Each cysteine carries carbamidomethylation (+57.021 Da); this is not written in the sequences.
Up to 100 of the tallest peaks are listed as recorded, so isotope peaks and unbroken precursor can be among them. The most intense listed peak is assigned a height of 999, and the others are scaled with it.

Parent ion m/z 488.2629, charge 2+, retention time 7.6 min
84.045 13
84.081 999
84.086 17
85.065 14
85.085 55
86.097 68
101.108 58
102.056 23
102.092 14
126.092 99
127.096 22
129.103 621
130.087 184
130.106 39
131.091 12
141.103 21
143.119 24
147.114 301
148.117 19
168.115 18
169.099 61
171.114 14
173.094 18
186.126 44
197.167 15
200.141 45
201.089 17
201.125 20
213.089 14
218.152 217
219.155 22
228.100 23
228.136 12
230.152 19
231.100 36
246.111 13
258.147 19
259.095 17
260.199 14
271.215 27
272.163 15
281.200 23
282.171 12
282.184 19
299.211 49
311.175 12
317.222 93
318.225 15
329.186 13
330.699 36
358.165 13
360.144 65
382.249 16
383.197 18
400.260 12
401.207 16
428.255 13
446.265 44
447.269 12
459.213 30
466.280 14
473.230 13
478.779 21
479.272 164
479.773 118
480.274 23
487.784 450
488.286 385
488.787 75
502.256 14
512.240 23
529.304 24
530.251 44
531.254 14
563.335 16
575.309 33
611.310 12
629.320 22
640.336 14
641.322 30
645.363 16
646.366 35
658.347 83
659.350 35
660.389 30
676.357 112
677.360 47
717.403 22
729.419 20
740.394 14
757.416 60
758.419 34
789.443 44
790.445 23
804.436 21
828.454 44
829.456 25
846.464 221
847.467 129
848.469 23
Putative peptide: KNGTEEGLK (prob. 0.65); KGNTEEGLK (prob. 0.30)
These differ by one swap of neighbours.
Measured neutral mass: 974.511 Da
Peak assignments for the leading candidate:
imm. K-NH3	84.081
y1-H2O	129.103
y1	147.114
y1-NH3	130.087
y6	676.357
y3	317.222
y6-H2O	658.347
imm. L/I	86.097
int(TEE)	360.144
a1	101.108
imm. K-NH3 iso1	85.085
y3-H2O	299.211
y6 iso1	677.360
y4	446.265
y1-H2O iso1	130.106
y6-H2O iso1	659.350
y5	575.309
imm. E	102.056
y1 iso1	148.117
y3 iso1	318.225
y2	260.199
y4-H2O	428.255
imm. E-H2O	84.045
y1-NH3 iso1	131.091
y4 iso1	447.269

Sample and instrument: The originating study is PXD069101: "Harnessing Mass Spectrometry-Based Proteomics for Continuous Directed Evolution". Material from Saccharomyces cerevisiae was analysed. The sample: method: nano C18 LC, Orbitrap Fusion DDA, label-free. For digestion, trypsin was used. Peptide fragmentation: HCD.